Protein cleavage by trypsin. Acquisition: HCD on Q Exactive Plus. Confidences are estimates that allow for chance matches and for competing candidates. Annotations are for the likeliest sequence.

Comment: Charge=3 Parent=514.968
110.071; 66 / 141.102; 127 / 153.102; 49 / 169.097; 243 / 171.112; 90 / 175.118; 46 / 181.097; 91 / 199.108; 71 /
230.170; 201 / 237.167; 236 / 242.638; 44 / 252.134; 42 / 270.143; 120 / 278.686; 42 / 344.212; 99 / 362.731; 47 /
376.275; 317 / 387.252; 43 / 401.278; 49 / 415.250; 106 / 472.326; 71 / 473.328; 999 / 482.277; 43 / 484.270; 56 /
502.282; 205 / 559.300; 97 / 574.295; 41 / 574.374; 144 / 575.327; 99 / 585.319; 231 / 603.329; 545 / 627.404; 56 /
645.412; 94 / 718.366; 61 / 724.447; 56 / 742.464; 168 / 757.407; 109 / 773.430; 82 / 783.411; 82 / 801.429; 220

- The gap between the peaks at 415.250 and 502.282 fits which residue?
  Gap: 87.032 | Match: serine (S) | Residue mass: 87.032

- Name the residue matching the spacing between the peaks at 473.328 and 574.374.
  The two peaks differ by 101.046; this matches threonine (T), residue mass 101.048.

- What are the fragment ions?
  141.102,internal PA-CO
169.097,internal PA
171.112,internal TP-CO
181.097,internal TP-H2O
199.108,internal TP
230.170,intact tag
237.167,y2(2+)
252.134,internal TPA-H2O
270.143,internal TPA
278.686,y3-H2O(2+)
344.212,b1
362.731,y5-H2O(2+)
376.275,y1
387.252,a2
415.250,b2
473.328,y2
484.270,b3-H2O
502.282,b3
574.374,y3
585.319,b4-H2O
603.329,b4
627.404,y4-H2O
645.412,y4
742.464,y5
773.430,a6
783.411,b6-H2O
801.429,b6

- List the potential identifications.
  [TMT6plex]-NASTPTPATPK[TMT6plex] (confidence 99%)

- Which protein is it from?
  Endoplasmic reticulum junction formation protein lunapark (LNPK, A0A8V0ZQ31), residues 191 to 201.

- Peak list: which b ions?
  b1, b2, b3, b4 and b6.